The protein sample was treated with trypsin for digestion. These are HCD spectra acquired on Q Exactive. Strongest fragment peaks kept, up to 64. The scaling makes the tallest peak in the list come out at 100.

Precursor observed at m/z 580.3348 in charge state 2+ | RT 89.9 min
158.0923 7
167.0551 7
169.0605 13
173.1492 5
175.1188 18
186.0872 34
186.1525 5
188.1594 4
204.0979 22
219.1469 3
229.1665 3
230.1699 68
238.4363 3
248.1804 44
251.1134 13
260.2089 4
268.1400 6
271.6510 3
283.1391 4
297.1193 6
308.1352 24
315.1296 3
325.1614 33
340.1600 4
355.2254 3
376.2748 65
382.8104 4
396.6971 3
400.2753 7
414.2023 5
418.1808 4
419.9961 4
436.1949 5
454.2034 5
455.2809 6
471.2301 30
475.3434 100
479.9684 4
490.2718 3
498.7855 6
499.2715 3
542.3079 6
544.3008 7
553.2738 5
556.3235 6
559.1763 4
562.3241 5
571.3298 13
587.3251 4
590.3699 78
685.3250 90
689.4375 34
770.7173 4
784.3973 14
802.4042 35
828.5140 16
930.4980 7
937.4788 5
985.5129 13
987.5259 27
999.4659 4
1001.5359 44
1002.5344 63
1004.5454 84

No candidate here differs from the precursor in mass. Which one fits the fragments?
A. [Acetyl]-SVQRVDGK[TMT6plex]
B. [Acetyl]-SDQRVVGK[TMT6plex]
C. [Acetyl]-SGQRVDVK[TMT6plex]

Answer: C ([Acetyl]-SGQRVDVK[TMT6plex]).

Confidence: 0.99
Fragment assignments:
* 158.0923 = int(GQ-28)
* 169.0605 = b2-18
* 186.0872 = int(GQ)
* 230.1699 = intact tag
* 297.1193 = b3-18
* 315.1296 = b3
* 376.2748 = y1
* 454.2034 = b4-17
* 471.2301 = b4
* 475.3434 = y2
* 553.2738 = b5-17
* 571.3298 = precursor-18^2
* 590.3699 = y3
* 685.3250 = b6
* 689.4375 = y4
* 784.3973 = b7
* 828.5140 = y5-17